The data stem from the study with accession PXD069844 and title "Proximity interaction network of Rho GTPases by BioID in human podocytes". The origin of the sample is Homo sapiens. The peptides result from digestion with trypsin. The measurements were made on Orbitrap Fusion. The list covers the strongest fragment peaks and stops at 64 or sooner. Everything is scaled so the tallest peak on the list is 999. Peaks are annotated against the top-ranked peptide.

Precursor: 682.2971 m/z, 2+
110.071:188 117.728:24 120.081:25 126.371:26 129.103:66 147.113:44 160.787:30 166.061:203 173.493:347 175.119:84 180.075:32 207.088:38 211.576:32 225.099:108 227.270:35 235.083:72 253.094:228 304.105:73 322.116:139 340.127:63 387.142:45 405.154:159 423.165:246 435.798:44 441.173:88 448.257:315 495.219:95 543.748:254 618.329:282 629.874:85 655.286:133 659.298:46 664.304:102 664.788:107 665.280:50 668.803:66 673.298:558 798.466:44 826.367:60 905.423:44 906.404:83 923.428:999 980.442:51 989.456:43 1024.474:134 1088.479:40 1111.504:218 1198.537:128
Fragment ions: 110.071 immonium H, 120.081 immonium F, 166.061 b1, 175.119 y1, 225.099 a2, 235.083 b2-18, 253.094 b2, 322.116 b3-18, 340.127 b3, 405.154 b8-17^2, 423.165 b4-18, 441.173 b4, 673.298 precursor-18^2, 826.367 y7, 905.423 y8-18, 906.404 y8-17, 923.428 y8, 1024.474 y9, 1111.504 y10, 1198.537 y11
Possible sequences:
* [Formyl]-HSSTPNSSEFSR | high
PTMs: formylation on the N-terminus | Elemental formula: C55H82N18O23 | Theoretical neutral mass: 1362.5800 Da | Precursor mass error: -0.3 ppm | Backbone bonds with an ion: 6 of 11 | Neutral mass: 1362.580 Da | Order not shown by the fragments: N6-S11